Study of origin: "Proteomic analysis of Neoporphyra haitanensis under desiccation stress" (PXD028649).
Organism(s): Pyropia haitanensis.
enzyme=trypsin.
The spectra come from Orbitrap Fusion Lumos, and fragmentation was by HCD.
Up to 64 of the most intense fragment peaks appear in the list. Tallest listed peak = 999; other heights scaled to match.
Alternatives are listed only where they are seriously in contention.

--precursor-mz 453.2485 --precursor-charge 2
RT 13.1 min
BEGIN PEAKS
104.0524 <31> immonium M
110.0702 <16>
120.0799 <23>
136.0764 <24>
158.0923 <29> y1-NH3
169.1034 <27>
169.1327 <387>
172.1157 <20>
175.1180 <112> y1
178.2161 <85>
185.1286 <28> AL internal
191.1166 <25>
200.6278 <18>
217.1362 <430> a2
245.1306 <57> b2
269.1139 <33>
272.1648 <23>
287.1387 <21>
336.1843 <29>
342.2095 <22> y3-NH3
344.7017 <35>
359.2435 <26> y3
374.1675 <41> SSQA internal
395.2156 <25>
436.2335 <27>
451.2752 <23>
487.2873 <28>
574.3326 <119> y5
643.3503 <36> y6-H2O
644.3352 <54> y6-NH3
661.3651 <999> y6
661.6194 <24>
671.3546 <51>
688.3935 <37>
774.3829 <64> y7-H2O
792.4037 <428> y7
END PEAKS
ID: IMSSQALR (confident)
Monoisotopic mass: 904.4800 Da; Precursor mass error: +2.7 ppm; Intensity explained: 72%; Bond coverage: 5 of 7; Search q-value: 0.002; Precursor neutral mass: 904.482 Da